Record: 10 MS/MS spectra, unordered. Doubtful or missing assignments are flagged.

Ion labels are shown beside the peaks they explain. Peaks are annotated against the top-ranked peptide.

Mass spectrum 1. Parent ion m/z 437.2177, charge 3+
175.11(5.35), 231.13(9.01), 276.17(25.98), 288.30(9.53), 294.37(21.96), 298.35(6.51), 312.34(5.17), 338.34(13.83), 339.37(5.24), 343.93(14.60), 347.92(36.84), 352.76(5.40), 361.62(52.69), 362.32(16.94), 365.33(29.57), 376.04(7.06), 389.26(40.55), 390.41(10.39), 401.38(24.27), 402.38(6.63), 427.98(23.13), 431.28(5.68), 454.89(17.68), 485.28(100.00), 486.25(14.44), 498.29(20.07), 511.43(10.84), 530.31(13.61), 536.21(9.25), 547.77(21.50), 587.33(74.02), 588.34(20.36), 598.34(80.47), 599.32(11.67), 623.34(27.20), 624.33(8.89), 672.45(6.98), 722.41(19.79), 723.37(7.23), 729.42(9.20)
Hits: unassigned
Observed mass: 1308.631 Da

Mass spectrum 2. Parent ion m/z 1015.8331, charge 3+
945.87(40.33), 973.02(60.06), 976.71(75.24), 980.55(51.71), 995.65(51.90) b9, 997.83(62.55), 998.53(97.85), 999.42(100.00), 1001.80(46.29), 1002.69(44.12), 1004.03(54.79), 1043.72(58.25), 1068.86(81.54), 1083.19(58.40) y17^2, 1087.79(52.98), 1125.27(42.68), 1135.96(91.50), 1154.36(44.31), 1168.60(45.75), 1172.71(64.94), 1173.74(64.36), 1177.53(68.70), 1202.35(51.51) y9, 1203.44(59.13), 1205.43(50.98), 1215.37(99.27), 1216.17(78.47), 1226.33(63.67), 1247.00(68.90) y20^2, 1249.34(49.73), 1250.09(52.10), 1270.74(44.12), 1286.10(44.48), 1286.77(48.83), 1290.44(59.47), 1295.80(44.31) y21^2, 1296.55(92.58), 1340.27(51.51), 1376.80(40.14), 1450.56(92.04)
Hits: {"ELVLPQLSDMNFVQDLC[Carbamidomethyl]DDLYELFK picked at isotope +1": "45%", "another sequence or form": "55%"}
Observed mass: 3044.477 Da (M+1 peak)

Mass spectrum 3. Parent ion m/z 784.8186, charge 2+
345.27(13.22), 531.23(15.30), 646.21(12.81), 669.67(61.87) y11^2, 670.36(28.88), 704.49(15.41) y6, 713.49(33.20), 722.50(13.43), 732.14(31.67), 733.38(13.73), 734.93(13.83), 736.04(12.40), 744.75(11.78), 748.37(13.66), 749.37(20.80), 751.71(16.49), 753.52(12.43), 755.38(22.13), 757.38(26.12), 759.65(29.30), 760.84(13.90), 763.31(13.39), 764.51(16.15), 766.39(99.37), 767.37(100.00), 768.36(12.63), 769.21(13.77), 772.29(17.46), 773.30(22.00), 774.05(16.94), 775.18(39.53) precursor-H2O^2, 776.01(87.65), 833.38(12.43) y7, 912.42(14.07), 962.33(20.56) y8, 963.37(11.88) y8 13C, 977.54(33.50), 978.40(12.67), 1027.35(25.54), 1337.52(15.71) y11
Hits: {"TEEDMEEEEEVAK picked at isotope +1": "55%", "another sequence or form": "45%"}
Observed mass: 1567.623 Da (M+1 peak)

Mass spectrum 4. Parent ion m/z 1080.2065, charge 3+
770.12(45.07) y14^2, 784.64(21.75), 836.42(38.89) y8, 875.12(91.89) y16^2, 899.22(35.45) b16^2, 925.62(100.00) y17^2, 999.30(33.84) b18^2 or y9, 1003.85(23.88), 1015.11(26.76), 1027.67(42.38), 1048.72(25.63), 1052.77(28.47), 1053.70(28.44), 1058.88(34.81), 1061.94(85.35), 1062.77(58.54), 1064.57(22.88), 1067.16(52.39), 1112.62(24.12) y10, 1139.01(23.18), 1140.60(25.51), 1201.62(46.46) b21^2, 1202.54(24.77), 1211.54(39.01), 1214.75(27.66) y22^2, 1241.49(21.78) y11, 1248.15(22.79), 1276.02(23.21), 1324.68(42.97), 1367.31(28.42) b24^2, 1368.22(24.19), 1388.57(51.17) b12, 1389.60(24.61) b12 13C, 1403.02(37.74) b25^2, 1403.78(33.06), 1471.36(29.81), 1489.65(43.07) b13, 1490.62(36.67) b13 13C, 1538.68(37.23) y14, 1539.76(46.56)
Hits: {"DVFDGYIQDHVVTPLPAEELYFIAATADK picked at isotope +1": "90%"}
Elemental formula: C150H221N33O47 | Monoisotopic mass: 3236.5918 Da | Explained intensity: 48% | Observed mass: 3237.598 Da (M+1 peak)

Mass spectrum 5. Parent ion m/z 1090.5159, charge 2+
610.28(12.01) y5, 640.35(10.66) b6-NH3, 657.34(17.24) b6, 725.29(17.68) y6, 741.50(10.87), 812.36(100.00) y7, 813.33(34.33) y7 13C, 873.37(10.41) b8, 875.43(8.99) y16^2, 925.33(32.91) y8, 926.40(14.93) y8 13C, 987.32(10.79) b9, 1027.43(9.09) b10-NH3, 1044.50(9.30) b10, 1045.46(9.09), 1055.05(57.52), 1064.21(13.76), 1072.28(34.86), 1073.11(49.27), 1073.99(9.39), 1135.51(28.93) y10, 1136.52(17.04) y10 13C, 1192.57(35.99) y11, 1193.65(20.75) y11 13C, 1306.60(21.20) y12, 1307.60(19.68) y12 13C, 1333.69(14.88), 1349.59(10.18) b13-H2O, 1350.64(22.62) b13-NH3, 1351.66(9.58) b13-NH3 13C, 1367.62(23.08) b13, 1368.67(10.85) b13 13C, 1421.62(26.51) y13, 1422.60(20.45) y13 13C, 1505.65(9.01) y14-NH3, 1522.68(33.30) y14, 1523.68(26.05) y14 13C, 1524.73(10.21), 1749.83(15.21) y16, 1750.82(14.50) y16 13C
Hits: {"NTDVNLTDNGPLLSDNGEYK picked at isotope +1": "99%"}
Elemental formula: C91H143N25O37 | Monoisotopic mass: 2178.0077 Da | Explained intensity: 76% | Observed mass: 2179.017 Da (M+1 peak)

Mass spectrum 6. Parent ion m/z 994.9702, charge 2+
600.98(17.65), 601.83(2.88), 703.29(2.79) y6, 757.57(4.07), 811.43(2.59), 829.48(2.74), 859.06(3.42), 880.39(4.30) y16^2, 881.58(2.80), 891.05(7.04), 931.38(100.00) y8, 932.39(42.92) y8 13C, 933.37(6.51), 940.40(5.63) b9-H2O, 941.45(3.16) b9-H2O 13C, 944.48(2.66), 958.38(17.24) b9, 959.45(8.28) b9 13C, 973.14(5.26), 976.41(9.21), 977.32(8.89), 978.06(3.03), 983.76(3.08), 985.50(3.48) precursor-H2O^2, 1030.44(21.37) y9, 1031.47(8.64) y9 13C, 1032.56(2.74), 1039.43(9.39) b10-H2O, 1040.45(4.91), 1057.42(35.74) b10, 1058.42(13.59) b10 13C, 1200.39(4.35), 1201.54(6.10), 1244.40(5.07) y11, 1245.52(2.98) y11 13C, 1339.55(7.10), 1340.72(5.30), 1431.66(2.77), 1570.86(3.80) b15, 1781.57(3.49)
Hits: {"EVLESGEDVVPMDAVDQR picked at isotope +1": "90%"}
Elemental formula: C82H134N22O33S | Monoisotopic mass: 1986.9204 Da | Explained intensity: 71% | Observed mass: 1987.926 Da (M+1 peak)

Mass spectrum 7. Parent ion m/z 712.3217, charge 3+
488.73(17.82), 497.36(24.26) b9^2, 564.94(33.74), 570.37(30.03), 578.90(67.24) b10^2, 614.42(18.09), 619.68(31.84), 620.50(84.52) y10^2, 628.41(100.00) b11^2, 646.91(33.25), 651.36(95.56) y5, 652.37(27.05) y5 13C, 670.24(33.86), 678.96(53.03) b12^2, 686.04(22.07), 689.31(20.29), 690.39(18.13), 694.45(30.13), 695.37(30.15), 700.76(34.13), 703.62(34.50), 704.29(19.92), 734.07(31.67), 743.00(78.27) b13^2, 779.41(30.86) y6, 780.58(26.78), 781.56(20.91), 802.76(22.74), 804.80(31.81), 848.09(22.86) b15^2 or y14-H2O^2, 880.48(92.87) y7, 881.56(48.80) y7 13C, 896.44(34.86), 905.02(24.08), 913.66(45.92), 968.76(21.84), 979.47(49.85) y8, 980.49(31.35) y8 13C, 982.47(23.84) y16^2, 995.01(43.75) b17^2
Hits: {"NGHNENDN[Deamidated]PYVTQPIMYK": "35%", "N[Deamidated]GHNENDNPYVTQPIMYK": "30%", "NGHN[Deamidated]ENDNPYVTQPIMYK": "15%", "NGHNEN[Deamidated]DNPYVTQPIMYK": "15%"}
Positional isomers that this scan does not fully resolve.
Observed mass: 2133.943 Da

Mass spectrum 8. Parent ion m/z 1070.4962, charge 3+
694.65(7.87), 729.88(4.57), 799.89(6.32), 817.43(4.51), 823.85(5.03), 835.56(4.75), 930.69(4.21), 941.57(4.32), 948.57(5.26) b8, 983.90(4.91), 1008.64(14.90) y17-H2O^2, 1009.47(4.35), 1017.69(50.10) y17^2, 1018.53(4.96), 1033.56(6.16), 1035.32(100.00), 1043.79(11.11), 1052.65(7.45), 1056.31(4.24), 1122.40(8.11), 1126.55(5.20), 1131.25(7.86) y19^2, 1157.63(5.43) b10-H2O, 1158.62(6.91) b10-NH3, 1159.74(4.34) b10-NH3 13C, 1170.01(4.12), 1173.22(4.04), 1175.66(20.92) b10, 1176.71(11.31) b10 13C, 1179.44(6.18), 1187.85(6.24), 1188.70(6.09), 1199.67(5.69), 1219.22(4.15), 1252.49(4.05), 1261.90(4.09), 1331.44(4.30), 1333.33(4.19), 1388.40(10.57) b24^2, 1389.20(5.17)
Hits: {"EITDTQFINIPEDFSFDTMESSNIWTK picked at isotope +1": "60%", "another sequence or form": "40%"}
Observed mass: 3208.467 Da (M+1 peak)

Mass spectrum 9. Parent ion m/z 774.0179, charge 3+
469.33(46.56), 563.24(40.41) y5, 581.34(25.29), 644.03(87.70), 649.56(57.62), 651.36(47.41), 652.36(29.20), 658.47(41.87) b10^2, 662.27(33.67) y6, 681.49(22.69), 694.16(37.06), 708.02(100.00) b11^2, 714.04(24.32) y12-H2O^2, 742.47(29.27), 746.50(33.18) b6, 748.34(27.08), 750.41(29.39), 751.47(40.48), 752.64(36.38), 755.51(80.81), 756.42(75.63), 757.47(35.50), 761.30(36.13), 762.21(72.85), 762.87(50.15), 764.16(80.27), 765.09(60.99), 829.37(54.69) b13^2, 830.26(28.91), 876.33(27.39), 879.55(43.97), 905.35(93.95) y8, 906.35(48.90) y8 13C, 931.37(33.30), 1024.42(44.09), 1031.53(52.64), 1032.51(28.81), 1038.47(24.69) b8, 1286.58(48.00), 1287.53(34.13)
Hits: {"KMEIDEEYYNVQDVNNTSK picked at isotope +1": "45%", "KMEIDEEYYNVQ[Deamidated]DVNNTSK": "10%", "KMEIDEEYYN[Deamidated]VQDVNNTSK": "5%", "another sequence or form": "40%"}
Observed mass: 2319.032 Da (M+1 peak)

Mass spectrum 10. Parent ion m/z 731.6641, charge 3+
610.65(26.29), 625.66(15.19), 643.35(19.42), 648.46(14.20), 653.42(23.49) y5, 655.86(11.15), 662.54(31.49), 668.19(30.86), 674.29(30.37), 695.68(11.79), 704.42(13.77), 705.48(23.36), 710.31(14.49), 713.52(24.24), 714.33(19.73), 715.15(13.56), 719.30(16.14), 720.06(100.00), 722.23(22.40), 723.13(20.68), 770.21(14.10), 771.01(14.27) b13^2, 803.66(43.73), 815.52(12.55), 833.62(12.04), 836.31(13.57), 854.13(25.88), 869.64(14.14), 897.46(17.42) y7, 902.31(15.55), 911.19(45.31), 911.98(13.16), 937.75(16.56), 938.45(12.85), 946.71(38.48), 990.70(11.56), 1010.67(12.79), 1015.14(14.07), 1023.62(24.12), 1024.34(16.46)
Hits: {"QAHLC[Carbamidomethyl]ILAN[Deamidated]NC[Carbamidomethyl]DEPM[Oxidation]YVK": "15%", "QAHLC[Carbamidomethyl]ILANN[Deamidated]C[Carbamidomethyl]DEPM[Oxidation]YVK": "10%", "another sequence or form": "75%"}
Positional isomers that this scan does not fully resolve.
Observed mass: 2191.970 Da

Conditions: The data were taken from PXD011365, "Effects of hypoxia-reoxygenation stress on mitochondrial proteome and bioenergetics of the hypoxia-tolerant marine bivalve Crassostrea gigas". Sample: Magallana gigas. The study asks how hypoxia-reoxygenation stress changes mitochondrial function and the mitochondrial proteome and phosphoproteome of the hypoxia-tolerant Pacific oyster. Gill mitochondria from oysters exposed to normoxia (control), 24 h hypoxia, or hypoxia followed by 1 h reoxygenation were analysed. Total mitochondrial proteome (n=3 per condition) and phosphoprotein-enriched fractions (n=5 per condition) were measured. The proteins were cleaved with trypsin. Expect fragment mass errors of up to 0.5 m/z.